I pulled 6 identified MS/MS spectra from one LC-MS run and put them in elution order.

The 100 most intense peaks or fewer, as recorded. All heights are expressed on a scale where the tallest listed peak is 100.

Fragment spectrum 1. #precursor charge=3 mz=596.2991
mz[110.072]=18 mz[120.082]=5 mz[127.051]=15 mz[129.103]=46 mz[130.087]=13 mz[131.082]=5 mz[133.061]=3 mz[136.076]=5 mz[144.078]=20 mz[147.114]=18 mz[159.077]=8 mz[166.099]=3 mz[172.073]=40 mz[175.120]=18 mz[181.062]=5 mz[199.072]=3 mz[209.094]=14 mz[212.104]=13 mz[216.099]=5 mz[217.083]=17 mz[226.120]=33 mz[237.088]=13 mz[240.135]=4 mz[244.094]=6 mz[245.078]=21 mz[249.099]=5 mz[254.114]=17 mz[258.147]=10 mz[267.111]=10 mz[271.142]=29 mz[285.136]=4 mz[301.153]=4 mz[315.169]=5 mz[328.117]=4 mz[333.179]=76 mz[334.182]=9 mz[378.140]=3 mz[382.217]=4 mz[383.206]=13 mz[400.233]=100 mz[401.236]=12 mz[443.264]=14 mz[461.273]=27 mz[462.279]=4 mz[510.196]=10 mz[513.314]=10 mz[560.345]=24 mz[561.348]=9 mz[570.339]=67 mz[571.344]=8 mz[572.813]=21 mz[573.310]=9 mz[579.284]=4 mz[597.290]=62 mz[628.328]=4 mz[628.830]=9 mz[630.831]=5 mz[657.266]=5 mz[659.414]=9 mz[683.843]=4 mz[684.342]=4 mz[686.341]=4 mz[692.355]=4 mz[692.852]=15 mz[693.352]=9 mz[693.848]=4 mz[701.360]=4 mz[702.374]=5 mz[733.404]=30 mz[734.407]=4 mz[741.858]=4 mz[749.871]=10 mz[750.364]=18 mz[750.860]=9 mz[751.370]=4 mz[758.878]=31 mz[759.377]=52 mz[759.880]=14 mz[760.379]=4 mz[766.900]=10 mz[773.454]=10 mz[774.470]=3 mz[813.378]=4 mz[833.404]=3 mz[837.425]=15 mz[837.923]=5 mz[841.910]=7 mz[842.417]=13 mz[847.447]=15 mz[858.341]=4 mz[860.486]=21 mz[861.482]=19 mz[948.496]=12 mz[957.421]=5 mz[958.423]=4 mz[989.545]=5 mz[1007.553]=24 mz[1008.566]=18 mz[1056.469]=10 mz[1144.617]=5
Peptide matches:
- NGVDQEHFSNVVKGEK	99%
Precursor error: +6.1 ppm
Share of listed intensity explained: 52%
Protein: Tropomodulin-3 (TMOD3, Q9NYL9)
Fragment assignments: 333.179: y3; 759.377: y13 2+ isotope; 129.103: y1-H2O; 172.073: b2; 758.878: y13 2+; 271.142: b3; 461.273: y4; 1007.553: y9; 560.345: y5; 860.486: y8; 572.813: y10 2+; 144.078: a2; 861.482: y8 isotope; 750.364: y13-NH3 2+; 147.114: y1; 110.072: imm H; 254.114: b3-NH3; 692.852: y12-NH3 2+; 759.880: y13 2+ 2nd isotope; 443.264: y4-H2O; 130.087: y1-NH3; 510.196: internal DQEH; 773.454: y7; 258.147: y2-H2O; 267.111: internal EH; 749.871: y13-H2O 2+; 561.348: y5 isotope; 573.310: y10 2+ isotope; 659.414: y6; 693.352: y12-NH3 2+ isotope; 334.182: y3 isotope; 750.860: y13-NH3 2+ isotope; 244.094: internal DQ; 249.099: internal EH-H2O; 216.099: internal DQ-CO; 315.169: y3-H2O; 120.082: imm F; 1144.617: y10; 989.545: y9-H2O; 462.279: y4 isotope; 285.136: internal HF; 692.355: y12-H2O 2+; 628.328: y11-H2O 2+; 760.379: y13 2+ 3rd isotope; 701.360: y12 2+; 301.153: internal SNV; 693.848: y12-NH3 2+ 2nd isotope

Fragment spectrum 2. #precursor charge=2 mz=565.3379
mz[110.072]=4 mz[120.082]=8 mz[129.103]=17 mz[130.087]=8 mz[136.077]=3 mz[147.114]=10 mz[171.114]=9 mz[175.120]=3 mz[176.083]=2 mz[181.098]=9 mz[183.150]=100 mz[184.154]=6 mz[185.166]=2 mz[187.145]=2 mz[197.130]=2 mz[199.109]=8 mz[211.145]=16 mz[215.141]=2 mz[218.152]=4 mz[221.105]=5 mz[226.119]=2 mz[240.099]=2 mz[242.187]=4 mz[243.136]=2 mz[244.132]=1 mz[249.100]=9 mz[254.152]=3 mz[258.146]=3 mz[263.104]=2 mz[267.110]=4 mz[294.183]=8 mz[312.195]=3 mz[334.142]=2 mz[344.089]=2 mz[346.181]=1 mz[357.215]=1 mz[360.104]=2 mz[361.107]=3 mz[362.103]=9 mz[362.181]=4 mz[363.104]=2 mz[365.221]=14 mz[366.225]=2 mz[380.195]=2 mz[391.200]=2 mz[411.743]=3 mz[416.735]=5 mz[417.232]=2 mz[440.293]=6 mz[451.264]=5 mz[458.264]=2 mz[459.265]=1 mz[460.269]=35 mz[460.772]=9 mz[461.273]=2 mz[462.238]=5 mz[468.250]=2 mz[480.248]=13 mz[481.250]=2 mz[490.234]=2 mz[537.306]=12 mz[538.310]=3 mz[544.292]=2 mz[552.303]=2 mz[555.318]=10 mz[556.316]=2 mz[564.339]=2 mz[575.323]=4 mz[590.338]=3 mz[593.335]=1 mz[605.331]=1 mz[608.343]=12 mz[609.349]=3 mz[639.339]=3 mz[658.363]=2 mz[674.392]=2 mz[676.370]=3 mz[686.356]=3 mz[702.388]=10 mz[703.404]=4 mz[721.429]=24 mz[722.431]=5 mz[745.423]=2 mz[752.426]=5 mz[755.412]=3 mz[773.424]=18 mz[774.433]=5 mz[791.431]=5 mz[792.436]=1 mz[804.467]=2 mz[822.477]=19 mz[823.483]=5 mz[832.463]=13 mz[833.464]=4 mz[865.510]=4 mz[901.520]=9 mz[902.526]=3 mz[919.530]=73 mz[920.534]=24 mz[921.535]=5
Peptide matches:
- PIPTLKDFAK	99%
Precursor error: +6.1 ppm
Share of listed intensity explained: 75%
Protein: Tropomodulin-3 (TMOD3, Q9NYL9)
Fragment assignments: 183.150: a2; 919.530: y8; 460.269: y8 2+; 920.534: y8 isotope; 721.429: y6; 822.477: y7; 129.103: y1-H2O; 211.145: b2; 365.221: y3; 480.248: y4; 608.343: y5; 555.318: internal PTLKD; 147.114: y1; 702.388: internal PTLKDF; 460.772: y8 2+ isotope; 171.114: internal PT-CO; 901.520: y8-H2O; 181.098: internal PT-H2O; 199.109: internal PT; 120.082: imm F; 130.087: y1-NH3; 294.183: internal IPT-H2O; 440.293: internal PTLK; 184.154: a2 isotope; 451.264: y8-H2O 2+; 823.483: y7 isotope; 722.431: y6 isotope; 462.238: y4-H2O; 921.535: y8 2nd isotope; 242.187: internal LK; 218.152: y2; 902.526: y8-H2O isotope; 590.338: y5-H2O; 312.195: internal IPT; 411.743: y7 2+; 609.349: y5 isotope; 263.104: internal DF; 481.250: y4 isotope; 556.316: internal PTLKD isotope; 215.141: internal TL; 458.264: internal TLKD; 391.200: internal KDF; 461.273: y8 2+ 2nd isotope; 366.225: y3 isotope; 804.467: y7-H2O; 334.142: internal DFA; 187.145: internal TL-CO; 197.130: internal TL-H2O; 357.215: internal LKD; 244.132: internal KD; 459.265: internal TLKD isotope

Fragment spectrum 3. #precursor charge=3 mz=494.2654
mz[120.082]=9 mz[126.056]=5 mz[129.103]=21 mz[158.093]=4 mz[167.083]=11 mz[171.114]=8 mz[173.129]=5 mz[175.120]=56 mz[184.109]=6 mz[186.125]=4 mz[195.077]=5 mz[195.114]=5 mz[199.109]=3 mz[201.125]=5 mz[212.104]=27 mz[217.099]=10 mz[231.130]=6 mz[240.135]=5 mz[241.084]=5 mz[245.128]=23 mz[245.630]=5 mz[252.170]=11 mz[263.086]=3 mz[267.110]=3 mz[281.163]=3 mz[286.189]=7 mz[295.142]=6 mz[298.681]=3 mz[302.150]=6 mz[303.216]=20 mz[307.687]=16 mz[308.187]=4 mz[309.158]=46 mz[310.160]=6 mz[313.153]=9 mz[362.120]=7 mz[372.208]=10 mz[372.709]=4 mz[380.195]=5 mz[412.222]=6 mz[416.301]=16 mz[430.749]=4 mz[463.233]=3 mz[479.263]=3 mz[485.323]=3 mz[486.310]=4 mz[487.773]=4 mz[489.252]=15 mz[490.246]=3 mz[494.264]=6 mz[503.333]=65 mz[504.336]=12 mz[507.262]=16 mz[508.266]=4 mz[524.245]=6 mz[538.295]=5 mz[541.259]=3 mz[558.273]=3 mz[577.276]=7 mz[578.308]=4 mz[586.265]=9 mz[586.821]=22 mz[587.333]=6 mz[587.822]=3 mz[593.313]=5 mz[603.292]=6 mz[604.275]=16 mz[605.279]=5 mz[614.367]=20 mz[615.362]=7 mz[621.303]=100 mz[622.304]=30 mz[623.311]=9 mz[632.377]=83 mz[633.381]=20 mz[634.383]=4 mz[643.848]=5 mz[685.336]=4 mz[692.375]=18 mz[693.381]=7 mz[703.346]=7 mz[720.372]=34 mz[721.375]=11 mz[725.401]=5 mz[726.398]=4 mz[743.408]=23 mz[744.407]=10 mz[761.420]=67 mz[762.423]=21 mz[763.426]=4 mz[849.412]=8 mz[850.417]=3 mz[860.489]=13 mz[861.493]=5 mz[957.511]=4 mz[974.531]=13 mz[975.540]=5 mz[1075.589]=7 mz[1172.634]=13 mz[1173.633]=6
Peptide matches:
- PPNPTNVEESLKR	99%
Precursor error: +4.2 ppm
Share of listed intensity explained: 83%
Protein: Tropomodulin-3 (TMOD3, Q9NYL9)
Fragment assignments: 621.303: b6; 632.377: y5; 761.420: y6; 503.333: y4; 175.120: y1; 309.158: b3; 720.372: b7; 622.304: b6 isotope; 212.104: internal PN; 743.408: y6-H2O; 586.821: y10 2+; 762.423: y6 isotope; 633.381: y5 isotope; 614.367: y5-H2O; 303.216: y2; 692.375: y12 2+; 416.301: y3; 307.687: y5-H2O 2+; 604.275: b6-NH3; 507.262: b5; 489.252: b5-H2O; 1172.634: y10; 860.489: y7; 974.531: y8; 504.336: y4 isotope; 721.375: b7 isotope; 252.170: y4 2+; 372.208: y6-H2O 2+; 744.407: y6-H2O isotope; 313.153: internal NPT; 623.311: b6 2nd isotope; 171.114: internal PT-CO; 849.412: b8; 286.189: y2-NH3; 1075.589: y9; 703.346: b7-NH3; 184.109: internal PN-CO; 1173.633: y10 isotope; 310.160: b3 isotope; 494.264: parent 3+; 295.142: internal NPT-H2O; 412.222: internal PTNV; 603.292: b6-H2O; 605.279: b6-NH3 isotope; 538.295: y9 2+; 195.114: b2; 975.540: y8 isotope; 173.129: internal SL-CO; 861.493: y7 isotope; 201.125: internal SL; 643.848: y11 2+; 486.310: y4-NH3; 957.511: y8-NH3; 763.426: y6 2nd isotope; 578.308: y10-NH3 2+; 430.749: y7 2+; 308.187: y5-H2O 2+ isotope; 487.773: y8 2+; 634.383: y5 2nd isotope; 158.093: y1-NH3; 372.709: y6-H2O 2+ isotope; 508.266: b5 isotope; 850.417: b8 isotope; 479.263: a5; 199.109: internal PT; 485.323: y4-H2O; 281.163: a3

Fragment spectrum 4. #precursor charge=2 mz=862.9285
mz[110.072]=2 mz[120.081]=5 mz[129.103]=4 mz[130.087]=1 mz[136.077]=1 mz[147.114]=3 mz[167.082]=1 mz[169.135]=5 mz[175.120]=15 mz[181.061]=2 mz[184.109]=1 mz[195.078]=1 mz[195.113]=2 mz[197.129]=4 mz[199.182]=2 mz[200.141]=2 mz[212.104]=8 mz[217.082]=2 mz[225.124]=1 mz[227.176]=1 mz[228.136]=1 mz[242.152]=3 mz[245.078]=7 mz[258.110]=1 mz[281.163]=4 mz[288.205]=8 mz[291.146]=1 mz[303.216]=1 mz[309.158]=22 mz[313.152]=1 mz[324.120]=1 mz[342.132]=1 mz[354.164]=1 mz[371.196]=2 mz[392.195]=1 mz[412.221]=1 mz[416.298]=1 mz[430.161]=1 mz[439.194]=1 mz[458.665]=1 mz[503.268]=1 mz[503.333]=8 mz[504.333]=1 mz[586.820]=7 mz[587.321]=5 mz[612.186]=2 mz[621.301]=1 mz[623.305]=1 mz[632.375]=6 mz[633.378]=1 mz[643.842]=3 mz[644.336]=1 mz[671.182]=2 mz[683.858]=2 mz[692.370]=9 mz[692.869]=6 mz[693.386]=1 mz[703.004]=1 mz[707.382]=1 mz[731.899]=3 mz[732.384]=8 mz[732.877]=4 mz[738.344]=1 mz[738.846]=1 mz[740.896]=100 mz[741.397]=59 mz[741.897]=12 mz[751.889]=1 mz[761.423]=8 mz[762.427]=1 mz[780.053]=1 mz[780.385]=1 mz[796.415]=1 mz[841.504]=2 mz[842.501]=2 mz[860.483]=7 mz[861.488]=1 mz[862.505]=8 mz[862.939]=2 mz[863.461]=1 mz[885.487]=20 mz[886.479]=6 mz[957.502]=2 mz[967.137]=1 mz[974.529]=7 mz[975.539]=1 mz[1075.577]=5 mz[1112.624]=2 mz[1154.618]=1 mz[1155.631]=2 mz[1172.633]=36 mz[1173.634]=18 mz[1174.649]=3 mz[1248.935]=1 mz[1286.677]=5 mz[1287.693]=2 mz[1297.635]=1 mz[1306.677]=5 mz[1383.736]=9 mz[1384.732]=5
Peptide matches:
- DEPPNPTNVEESLKR	99%
Precursor error: +2.8 ppm
Share of listed intensity explained: 75%
Protein: Tropomodulin-3 (TMOD3, Q9NYL9)
Fragment assignments: 740.896: y13 2+; 741.397: y13 2+ isotope; 1172.633: y10; 309.158: internal PPN; 1173.634: y10 isotope; 175.120: y1; 741.897: y13 2+ 2nd isotope; 1383.736: y12; 692.370: y12 2+; 732.384: y13-NH3 2+; 212.104: internal PN; 503.333: y4; 761.423: y6; 974.529: y8; 586.820: y10 2+; 245.078: b2; 860.483: y7; 692.869: y12 2+ isotope; 632.375: y5; 1075.577: y9; 1384.732: y12 isotope; 587.321: y10 2+ isotope; 1286.677: y11; 643.842: y11 2+; 731.899: y13-H2O 2+; 195.113: internal PP; 217.082: a2; 957.502: y8-NH3; 683.858: y12-NH3 2+; 796.415: y14-H2O 2+; 861.488: y7 isotope; 975.539: y8 isotope; 416.298: y3; 342.132: b3; 633.378: y5 isotope; 313.152: internal NPT; 1154.618: y10-H2O; 621.301: internal PPNPTN; 184.109: internal PN-CO; 504.333: y4 isotope; 324.120: b3-H2O; 303.216: y2; 412.221: internal PTNV; 762.427: y6 isotope

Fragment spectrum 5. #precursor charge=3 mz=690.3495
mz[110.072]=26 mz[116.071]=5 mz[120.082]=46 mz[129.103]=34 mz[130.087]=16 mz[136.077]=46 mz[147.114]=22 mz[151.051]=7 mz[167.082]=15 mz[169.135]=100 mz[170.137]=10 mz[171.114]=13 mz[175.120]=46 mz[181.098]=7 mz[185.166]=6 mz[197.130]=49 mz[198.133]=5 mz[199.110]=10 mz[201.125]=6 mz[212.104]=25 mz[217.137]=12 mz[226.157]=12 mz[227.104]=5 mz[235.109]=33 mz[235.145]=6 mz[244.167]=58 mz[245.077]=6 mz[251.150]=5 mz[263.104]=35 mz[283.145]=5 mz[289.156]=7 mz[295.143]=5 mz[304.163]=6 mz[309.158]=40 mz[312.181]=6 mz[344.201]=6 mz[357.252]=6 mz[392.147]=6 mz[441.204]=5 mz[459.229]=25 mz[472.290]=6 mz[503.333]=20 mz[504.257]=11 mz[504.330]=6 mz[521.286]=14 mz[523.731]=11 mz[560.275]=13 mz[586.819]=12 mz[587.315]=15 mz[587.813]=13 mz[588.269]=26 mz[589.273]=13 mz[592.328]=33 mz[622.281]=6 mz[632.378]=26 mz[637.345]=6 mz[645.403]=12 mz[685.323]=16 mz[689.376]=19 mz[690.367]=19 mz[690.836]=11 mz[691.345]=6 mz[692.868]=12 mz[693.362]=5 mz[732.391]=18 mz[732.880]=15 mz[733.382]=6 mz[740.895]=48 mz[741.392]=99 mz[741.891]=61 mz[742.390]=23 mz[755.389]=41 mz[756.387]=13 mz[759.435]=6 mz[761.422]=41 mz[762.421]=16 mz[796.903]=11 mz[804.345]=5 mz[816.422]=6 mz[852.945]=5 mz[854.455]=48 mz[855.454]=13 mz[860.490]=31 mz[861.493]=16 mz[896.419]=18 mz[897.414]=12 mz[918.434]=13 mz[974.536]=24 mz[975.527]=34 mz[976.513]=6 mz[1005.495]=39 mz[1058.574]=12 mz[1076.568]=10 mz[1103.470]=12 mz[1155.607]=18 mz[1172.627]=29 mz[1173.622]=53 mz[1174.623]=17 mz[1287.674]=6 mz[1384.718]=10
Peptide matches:
- PVFDEPPNPTN(deam)VEESLKR	99%
Precursor error: +7.4 ppm
Share of listed intensity explained: 59%
Protein: Tropomodulin-3 (TMOD3, Q9NYL9)
Fragment assignments: 169.135: a2; 741.392: y13 2+; 741.891: y13 2+ isotope; 1173.622: y10; 197.130: b2; 120.082: imm F; 175.120: y1; 761.422: y6; 309.158: internal PPN; 263.104: internal FD; 975.527: y8; 235.109: internal FD-CO; 860.490: y7; 588.269: b5; 632.378: y5; 212.104: internal PN; 459.229: b4; 742.390: y13 2+ 2nd isotope; 503.333: y4; 732.391: y13-H2O 2+; 1155.607: y10-H2O; 896.419: b8; 1174.623: y10 isotope; 861.493: y7 isotope; 685.323: b6; 762.421: y6 isotope; 732.880: y13-NH3 2+; 587.315: y10 2+; 171.114: internal PT-CO; 587.813: y10 2+ isotope; 560.275: a5; 589.273: b5 isotope; 897.414: b8 isotope; 692.868: y12 2+; 1058.574: y9-H2O; 796.903: y14-H2O 2+; 170.137: a2 isotope; 199.110: internal PT; 1384.718: y12; 1076.568: y9; 181.098: internal PT-H2O; 733.382: y13-NH3 2+ isotope; 344.201: b3; 1287.674: y11; 201.125: internal SL; 245.077: internal DE; 392.147: internal FDE; 227.104: internal EP; 198.133: b2 isotope

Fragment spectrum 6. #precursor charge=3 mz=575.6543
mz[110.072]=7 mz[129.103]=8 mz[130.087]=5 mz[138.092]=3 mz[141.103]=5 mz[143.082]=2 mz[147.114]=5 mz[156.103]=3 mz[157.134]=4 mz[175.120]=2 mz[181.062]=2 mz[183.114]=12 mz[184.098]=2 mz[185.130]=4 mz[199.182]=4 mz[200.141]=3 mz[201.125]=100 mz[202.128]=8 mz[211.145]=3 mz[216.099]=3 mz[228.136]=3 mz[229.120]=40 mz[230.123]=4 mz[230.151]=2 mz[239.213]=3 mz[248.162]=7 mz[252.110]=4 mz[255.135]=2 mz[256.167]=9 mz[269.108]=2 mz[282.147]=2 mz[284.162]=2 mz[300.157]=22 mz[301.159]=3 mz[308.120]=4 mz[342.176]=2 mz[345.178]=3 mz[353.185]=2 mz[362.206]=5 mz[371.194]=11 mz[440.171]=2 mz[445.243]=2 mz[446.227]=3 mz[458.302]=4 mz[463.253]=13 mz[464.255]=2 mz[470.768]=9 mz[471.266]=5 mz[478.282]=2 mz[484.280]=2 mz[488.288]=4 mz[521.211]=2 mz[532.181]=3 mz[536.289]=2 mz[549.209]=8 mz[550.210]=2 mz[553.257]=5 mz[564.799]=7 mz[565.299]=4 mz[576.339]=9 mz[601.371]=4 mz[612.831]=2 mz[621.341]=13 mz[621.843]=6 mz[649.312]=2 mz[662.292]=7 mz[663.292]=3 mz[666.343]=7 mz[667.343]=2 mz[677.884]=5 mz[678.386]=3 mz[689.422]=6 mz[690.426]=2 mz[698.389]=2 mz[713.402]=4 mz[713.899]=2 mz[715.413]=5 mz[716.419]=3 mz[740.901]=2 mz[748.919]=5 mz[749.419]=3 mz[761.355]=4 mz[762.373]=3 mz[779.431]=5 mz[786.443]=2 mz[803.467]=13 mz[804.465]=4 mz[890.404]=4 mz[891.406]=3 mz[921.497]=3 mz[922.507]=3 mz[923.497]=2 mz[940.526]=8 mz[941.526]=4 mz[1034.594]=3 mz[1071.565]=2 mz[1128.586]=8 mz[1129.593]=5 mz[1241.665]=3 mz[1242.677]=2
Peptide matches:
- DLAAILGMHNLITNTK	99%
Precursor error: +6.9 ppm
Share of listed intensity explained: 74%
Protein: Tropomodulin-3 (TMOD3, Q9NYL9)
Fragment assignments: 201.125: a2; 229.120: b2; 300.157: b3; 463.253: y4; 621.341: y11 2+; 803.467: y7; 371.194: b4; 256.167: internal LAA; 470.768: y8 2+; 202.128: a2 isotope; 1128.586: y10; 940.526: y8; 129.103: y1-H2O; 248.162: y2; 110.072: imm H; 564.799: y10 2+; 621.843: y11 2+ isotope; 689.422: y6; 147.114: y1; 471.266: y8 2+ isotope; 748.919: y14 2+; 1129.593: y10 isotope; 677.884: y12 2+; 130.087: y1-NH3; 362.206: y3; 804.465: y7 isotope; 252.110: internal HN; 185.130: internal LA; 157.134: internal LA-CO; 941.526: y8 isotope; 230.123: b2 isotope; 713.402: y13 2+; 565.299: y10 2+ isotope; 749.419: y14 2+ isotope; 678.386: y12 2+ isotope; 200.141: internal NL-CO; 1241.665: y11; 228.136: internal NL; 216.099: internal TN; 446.227: y4-NH3; 301.159: b3 isotope; 345.178: y3-NH3; 713.899: y13 2+ isotope; 230.151: y2-H2O; 282.147: b3-H2O; 464.255: y4 isotope; 440.171: internal GMHN; 923.497: y8-NH3; 612.831: y11-NH3 2+; 269.108: internal MH; 1242.677: y11 isotope; 353.185: b4-H2O; 478.282: internal HNLI; 1071.565: y9; 484.280: b5; 445.243: y4-H2O; 536.289: y9 2+; 690.426: y6 isotope; 786.443: y7-NH3; 143.082: internal AA

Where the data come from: The origin of the sample is Homo sapiens. Fragmentation by HCD.